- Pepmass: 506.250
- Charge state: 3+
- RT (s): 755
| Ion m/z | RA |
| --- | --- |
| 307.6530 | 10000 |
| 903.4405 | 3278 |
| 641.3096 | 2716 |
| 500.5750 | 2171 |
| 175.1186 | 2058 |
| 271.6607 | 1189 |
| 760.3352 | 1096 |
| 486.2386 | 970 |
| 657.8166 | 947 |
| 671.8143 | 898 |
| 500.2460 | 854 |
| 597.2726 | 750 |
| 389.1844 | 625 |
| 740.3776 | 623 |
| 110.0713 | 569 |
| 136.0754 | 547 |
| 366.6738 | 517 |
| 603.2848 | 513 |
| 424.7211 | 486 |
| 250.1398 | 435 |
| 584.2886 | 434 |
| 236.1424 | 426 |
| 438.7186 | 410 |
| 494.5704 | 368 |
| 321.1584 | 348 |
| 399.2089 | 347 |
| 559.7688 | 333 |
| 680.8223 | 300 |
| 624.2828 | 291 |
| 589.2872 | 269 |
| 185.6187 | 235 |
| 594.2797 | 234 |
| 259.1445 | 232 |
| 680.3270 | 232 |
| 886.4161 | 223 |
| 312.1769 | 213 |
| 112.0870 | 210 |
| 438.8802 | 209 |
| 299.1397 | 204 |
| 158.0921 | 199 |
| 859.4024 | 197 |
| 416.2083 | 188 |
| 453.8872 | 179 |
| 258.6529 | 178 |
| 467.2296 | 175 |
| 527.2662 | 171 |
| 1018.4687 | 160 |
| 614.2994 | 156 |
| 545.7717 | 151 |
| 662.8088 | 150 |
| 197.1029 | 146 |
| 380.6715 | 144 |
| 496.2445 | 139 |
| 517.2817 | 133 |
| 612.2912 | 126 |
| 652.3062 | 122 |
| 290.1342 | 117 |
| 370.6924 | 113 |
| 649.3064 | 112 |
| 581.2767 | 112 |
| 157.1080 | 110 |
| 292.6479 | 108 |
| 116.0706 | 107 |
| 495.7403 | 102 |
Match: GRREDYVGGQSHR
Reliability: 99%
Elemental formula: C61H97N25O21; Theoretical neutral mass: 1515.7291 Da; Share of listed intensity explained: 81%; Source protein: E3 ubiquitin-protein ligase RBBP6 (RBBP6, Q7Z6E9); Location: 878-890; Species: Homo sapiens; Order not fixed by the main ion series: G1-R2
Ions assigned: 110.0713 = imm. H; 112.0870 = imm. R-NH3; 136.0754 = imm. Y; 157.1080 = y(1)-H2O; 158.0921 = y(1)-NH3; 175.1186 = y(1); 185.6187 = b(3)²⁺; 197.1029 = b(2)-NH3; 250.1398 = b(4)²⁺; 292.6479 = y(5)²⁺; 299.1397 = b(5)-NH3²⁺; 307.6530 = b(5)²⁺; 312.1769 = y(2); 321.1584 = y(6)²⁺; 370.6924 = y(7)²⁺; 380.6715 = b(6)-NH3²⁺; 389.1844 = b(6)²⁺; 399.2089 = y(3); 438.7186 = b(7)²⁺; 467.2296 = b(8)²⁺; 495.7403 = b(9)²⁺; 500.2460 = prec-H2O³⁺; 500.5750 = prec-NH3³⁺; 527.2662 = y(4); 559.7688 = b(10)²⁺; 584.2886 = y(5); 594.2797 = b(11)-H2O²⁺; 597.2726 = b(5)-NH3; 603.2848 = b(11)²⁺; 614.2994 = b(5); 624.2828 = y(6)-NH3; 641.3096 = y(6); 652.3062 = y(11)²⁺; 662.8088 = b(12)-H2O²⁺; 671.8143 = b(12)²⁺; 740.3776 = y(7); 760.3352 = b(6)-NH3; 859.4024 = b(7)-NH3; 886.4161 = y(8)-NH3; 903.4405 = y(8); 1018.4687 = y(9)

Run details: Sample: Homo sapiens. The proteins had been digested by trypsin. These are HCD spectra.